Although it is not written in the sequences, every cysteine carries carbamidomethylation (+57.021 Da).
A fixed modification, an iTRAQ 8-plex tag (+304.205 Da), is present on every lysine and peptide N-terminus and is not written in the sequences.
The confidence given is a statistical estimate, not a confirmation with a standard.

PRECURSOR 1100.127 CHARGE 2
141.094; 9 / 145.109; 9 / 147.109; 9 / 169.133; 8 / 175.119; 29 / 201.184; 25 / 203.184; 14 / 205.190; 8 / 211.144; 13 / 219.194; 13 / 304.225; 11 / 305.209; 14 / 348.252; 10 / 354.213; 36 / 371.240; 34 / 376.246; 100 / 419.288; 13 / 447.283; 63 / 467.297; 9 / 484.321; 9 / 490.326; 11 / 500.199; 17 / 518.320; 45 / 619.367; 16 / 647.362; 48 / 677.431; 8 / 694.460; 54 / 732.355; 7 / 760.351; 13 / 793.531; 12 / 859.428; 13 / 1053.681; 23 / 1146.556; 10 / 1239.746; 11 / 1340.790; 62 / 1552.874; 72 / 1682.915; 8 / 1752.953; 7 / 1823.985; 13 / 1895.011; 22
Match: AAAEPDTGEFLVPLLPVR
Confidence: 99%
Next best: nothing close
PTMs: only the fixed ones; Formula: C94[13C]7H163N24[15N]O29; Monoisotopic mass: 2198.2254 Da; Intensity explained: 80%; Bonds covered: 12 of 17; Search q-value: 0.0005; Protein match: Uncharacterized protein (PTTT1_LOCUS40245, A0A8J9SBK4); Location: 164-181; Protein's organism: Phaeodactylum tricornutum; Residues the ladder does not order: P5-D6, G8-E9, F10-L11, P13-L14, P16-V17
Identified fragments:
mz,ion
175.12,y1
211.14,int. PL
348.25,a1
354.21,y3-17
371.24,y3
376.25,b1
419.29,a2
447.28,b2
467.30,y4-17
484.32,y4
490.33,a3
500.20,int. PDTGE
518.32,b3
619.37,a4
647.36,b4
677.43,y6-17
694.46,y6
793.53,y7
1053.68,y9
1146.56,b9
1239.75,y11
1340.79,y12
1552.87,y14
1752.95,y16
1823.99,y17

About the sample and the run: Sample from Phaeodactylum tricornutum. Conditions of this sample: material: cells. Enzyme used for proteolysis: trypsin. Measurements were performed with LTQ Orbitrap Velos as the instrument.